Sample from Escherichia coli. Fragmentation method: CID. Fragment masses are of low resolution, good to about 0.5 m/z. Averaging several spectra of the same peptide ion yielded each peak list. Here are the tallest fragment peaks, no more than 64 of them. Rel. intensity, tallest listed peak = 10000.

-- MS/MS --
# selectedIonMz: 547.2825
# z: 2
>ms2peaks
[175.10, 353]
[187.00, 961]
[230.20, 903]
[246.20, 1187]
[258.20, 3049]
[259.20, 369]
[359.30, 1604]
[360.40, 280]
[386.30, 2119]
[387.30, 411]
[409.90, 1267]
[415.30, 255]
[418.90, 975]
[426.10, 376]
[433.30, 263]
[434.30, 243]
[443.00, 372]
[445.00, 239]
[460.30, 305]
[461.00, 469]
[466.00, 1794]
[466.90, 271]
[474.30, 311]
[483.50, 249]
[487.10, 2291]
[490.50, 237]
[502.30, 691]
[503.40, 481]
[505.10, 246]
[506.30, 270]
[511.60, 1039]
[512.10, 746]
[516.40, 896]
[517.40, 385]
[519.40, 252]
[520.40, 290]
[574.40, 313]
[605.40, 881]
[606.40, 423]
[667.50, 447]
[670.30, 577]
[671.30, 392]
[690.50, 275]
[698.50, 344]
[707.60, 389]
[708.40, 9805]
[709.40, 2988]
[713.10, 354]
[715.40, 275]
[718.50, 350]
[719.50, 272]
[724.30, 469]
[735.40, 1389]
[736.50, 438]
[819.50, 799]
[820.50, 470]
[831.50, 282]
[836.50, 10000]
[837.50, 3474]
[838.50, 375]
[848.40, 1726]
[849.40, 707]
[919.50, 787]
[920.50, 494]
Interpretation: AWQYWLAR, probability 99%
PTMs: none | Chemical formula: C54H72N14O11 | Theoretical neutral mass: 1092.5505 Da | Backbone bonds with an ion: 5 of 7 | From protein: Protein AmpE (ampE, P0AE14) | Location: 170-177
Fragment annotation: 175.10 = y1, 246.20 = y2, 359.30 = y3, 708.40 = y5, 836.50 = y6, 418.90 = y6^2, 258.20 = b2, 386.30 = b3, 735.40 = b5, 848.40 = b6, 919.50 = b7, 819.50 = y6-NH3, 831.50 = b6-NH3, 230.20 = a2, 360.40 = y3+i, 387.30 = b3+i, 709.40 = y5+i, 736.50 = b5+i, 837.50 = y6+i, 849.40 = b6+i, 920.50 = b7+i